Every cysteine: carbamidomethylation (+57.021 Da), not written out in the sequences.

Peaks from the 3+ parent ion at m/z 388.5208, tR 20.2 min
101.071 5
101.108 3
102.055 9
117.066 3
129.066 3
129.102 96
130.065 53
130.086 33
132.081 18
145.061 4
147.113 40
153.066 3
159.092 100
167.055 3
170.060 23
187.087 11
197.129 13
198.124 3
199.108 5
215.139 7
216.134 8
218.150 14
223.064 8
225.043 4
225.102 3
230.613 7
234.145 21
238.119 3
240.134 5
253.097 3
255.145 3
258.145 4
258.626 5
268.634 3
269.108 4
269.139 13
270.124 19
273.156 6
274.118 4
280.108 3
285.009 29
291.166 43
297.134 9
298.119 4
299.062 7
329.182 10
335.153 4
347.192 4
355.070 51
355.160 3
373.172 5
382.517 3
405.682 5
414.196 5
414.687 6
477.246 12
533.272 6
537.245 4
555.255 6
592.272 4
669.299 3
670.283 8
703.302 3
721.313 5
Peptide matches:
1) QWKEDWGSK [very high]
Chemical formula: C53H74N14O16
Error: -0.1 ppm
Matched intensity: 54%
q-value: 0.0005
Protein match: Harmonin (Ush1c, E9QMN1)
Protein's organism: Mus musculus
Measured neutral mass: 1162.541 Da
Stretches of unproven order: Q1-K3
Fragment matches: 101.071 a(1); 101.108 immonium K; 102.055 immonium E; 129.102 y(1)-H2O; 130.086 y(1)-NH3; 147.113 y(1); 159.092 immonium W; 216.134 y(2)-H2O; 230.613 y(4)-NH3(2+); 234.145 y(2); 273.156 y(3)-H2O; 291.166 y(3); 297.134 b(2)-H2O; 298.119 b(2)-NH3; 335.153 b(5)-H2O(2+); 355.160 internal KED-H2O; 373.172 internal KED; 382.517 parent-H2O(3+); 477.246 y(4); 555.255 b(4)-NH3; 592.272 y(5); 669.299 b(5)-H2O; 670.283 b(5)-NH3; 703.302 y(6)-H2O; 721.313 y(6)

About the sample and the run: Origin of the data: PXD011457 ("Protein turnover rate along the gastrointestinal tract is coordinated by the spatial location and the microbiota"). The sample comes from Mus musculus. Experimental condition: fraction: SAX fraction pH 3. The protein sample was treated with trypsin for digestion. Fragmentation technique: HCD.